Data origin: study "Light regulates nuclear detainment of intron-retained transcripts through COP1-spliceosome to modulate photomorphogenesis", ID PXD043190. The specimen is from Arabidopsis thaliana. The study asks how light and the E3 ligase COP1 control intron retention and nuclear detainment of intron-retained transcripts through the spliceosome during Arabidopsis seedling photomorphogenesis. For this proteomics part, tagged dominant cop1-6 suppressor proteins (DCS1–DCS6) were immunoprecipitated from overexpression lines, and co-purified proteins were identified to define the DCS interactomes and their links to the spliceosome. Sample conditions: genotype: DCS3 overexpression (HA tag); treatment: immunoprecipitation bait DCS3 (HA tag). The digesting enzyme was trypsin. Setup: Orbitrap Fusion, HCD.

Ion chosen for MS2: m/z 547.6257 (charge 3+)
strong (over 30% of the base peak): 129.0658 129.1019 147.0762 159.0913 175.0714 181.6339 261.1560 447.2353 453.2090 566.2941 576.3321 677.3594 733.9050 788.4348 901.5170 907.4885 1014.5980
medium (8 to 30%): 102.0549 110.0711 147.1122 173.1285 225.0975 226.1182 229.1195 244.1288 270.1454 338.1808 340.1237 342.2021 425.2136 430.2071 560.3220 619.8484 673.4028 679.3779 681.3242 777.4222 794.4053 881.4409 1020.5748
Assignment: SSLDSHLLDLLWNK [very high]
PTMs: none | Theoretical neutral mass: 1639.8570 Da | Precursor error: -1.0 ppm | Matched intensity: 74% | Residues the ladder does not order: none
Annotation:
- a2, 147.0762
- y2, 261.1560
- y12++, 733.9050
- y7, 901.5170
- Imm-W, 159.0913
- b2, 175.0714
- y3, 447.2353
- y11++, 677.3594
- y8, 1014.5980
- y1-H2O, 129.1019
- y6, 788.4348
- y9++, 576.3321
- internal LDSH, 453.2090
- y2-NH3, 244.1288
- y1, 147.1122
- y4, 560.3220
- internal LLD, 342.2021
- internal SH, 225.0975
- y5, 673.4028
- Imm-H, 110.0711
- y10++, 619.8484
- internal SHL, 338.1808
- internal DSH, 340.1237
- internal LD, 229.1195
- y13++, 777.4222
- b3-H2O, 270.1454
- y3-NH3, 430.2071